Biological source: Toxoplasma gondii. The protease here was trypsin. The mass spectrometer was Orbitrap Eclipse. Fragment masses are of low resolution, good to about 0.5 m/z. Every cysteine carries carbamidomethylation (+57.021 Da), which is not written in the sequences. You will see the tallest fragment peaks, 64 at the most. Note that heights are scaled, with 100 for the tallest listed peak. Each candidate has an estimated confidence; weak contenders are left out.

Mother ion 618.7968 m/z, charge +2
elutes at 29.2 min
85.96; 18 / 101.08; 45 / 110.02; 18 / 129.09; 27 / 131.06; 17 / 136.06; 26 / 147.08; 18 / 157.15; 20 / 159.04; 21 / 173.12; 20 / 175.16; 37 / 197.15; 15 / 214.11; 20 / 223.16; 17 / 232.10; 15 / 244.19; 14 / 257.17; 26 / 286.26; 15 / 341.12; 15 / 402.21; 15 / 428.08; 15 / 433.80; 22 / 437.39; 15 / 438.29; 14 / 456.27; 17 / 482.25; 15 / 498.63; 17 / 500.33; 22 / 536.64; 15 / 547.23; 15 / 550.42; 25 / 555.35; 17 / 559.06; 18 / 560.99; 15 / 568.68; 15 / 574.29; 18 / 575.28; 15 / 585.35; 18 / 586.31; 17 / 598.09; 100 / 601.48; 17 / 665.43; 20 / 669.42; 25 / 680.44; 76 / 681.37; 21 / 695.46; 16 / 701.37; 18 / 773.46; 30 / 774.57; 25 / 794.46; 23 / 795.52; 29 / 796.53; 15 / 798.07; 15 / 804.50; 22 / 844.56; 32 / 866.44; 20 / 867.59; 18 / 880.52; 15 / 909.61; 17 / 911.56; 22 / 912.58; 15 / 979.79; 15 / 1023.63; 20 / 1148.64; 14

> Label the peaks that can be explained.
{"y1 +R": 175.16, "y3 +YV": 437.39, "y4 +L": 550.42, "y5 +D": 665.43, "y6 +E": 794.46, "y7 +D": 909.61, "y8 +N": 1023.63, "b2 +VN": 214.11, "y1-H2O": 157.15, "y2-NH3": 257.17, "b2-NH3": 197.15, "b5-NH3": 555.35, "imm(Y)": 136.06}

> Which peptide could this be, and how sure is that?
VNNDEDLYVR
Confidence: 99%

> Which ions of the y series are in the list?
y1, y3, y4, y5, y6, y7 and y8.

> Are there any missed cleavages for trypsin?
No site was missed.

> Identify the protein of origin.
Ribosomal protein S9, putative (TGME49_207940, S8F943), residues 409 to 418.

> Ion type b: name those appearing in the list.
b2.